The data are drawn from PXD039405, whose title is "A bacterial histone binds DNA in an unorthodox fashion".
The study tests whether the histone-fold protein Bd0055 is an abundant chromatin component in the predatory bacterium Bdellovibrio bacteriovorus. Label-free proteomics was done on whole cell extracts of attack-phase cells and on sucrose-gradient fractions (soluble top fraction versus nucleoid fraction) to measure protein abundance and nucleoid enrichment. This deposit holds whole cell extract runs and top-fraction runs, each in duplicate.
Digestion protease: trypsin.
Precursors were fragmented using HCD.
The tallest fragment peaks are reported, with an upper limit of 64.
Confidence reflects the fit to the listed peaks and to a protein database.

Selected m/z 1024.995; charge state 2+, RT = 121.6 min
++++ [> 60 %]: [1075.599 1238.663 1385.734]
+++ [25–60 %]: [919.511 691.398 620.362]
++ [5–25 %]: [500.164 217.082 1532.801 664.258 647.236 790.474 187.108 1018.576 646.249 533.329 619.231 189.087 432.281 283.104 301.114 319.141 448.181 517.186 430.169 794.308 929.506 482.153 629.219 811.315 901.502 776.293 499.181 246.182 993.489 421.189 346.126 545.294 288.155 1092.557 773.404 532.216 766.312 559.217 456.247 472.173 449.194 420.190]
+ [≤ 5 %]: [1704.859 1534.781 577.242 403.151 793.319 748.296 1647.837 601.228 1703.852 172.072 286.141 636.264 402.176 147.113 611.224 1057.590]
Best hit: SEEGNFFYGVEVASTK(+58.01)VK 75%; alternatively another sequence or form 25%
Matched peaks:
147.11  y1
246.18  y2
432.28  y3
533.33  y4
620.36  y5
691.40  y6
790.47  y7
919.51  y8
1018.58  y9
1075.60  y10
1238.66  y11
1385.73  y12
1532.80  y13
1703.85  y15
217.08  b2
346.13  b3
517.19  b5
664.26  b6
901.50  y8-H2O
1057.59  y10-H2O
499.18  b5-H2O
500.16  b5-NH3
646.25  b6-H2O
647.24  b6-NH3
793.32  b7-H2O
189.09  a2
636.26  a6
172.07  internal-GN
283.10  internal-EGN-H2O
286.14  internal-GVE
288.16  internal-TK(+58.01)
301.11  internal-EGN
319.14  internal-GNF
448.18  internal-EGNF
1704.86  y15 13C